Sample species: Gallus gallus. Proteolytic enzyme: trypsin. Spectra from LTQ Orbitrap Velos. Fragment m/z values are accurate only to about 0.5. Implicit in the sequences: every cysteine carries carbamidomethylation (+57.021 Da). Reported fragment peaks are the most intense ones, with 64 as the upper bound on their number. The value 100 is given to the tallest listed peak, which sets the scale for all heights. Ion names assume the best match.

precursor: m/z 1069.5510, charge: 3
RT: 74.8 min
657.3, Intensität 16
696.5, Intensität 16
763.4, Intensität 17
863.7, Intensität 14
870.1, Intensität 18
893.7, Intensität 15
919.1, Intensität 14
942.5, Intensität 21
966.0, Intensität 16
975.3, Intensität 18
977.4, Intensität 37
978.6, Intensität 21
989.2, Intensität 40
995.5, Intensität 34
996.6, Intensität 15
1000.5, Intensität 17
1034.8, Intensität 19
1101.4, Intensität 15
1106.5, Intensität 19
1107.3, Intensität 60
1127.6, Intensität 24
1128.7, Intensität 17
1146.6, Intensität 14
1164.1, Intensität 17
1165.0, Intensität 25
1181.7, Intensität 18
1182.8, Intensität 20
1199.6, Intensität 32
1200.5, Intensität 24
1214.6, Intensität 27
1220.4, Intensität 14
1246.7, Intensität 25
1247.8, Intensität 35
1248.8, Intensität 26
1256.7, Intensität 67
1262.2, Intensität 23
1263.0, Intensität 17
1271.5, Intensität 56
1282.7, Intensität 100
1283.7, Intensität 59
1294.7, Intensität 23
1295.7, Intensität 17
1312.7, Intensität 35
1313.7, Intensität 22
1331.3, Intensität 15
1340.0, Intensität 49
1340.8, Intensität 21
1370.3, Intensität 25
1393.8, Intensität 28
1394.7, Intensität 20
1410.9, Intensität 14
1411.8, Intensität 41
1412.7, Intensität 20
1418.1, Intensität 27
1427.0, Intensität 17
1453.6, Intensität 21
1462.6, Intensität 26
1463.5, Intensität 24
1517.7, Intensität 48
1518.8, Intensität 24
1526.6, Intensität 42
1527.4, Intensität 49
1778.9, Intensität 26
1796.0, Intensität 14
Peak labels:
763.4 b7-H2O or b15^2
870.1 y16^2
893.7 y25^3
977.4 b9-H2O
978.6 b9-H2O 13C
989.2 y28^3
995.5 b9
996.6 b9 13C
1164.1 y22^2
1247.8 b24-H2O^2
1256.7 b24^2
1262.2 y24-H2O^2
1271.5 y24^2
1282.7 y11
1283.7 y11 13C
1294.7 b12-H2O
1312.7 b12
1313.7 b12 13C
1340.0 y25^2
1393.8 b13-H2O or y12-NH3
1410.9 y12
1411.8 b13
1412.7 b13 13C
1427.0 b27^2
1462.6 b28^2
1526.6 b29^2
1778.9 b18-H2O or y17-NH3
1796.0 y17
Best match: ELASQHDVDGFLVGGASLKPEFVDIINAKH
Reliability: firm
Formula: C144H224N38O45
Calculated monoisotopic mass: 3205.6408 Da
Measured neutral mass: 3205.631 Da
Order taken from the database: E1-L2, A3-Q5, D7-V8, G10-L12, G15-L18, P20-D24, I25-N27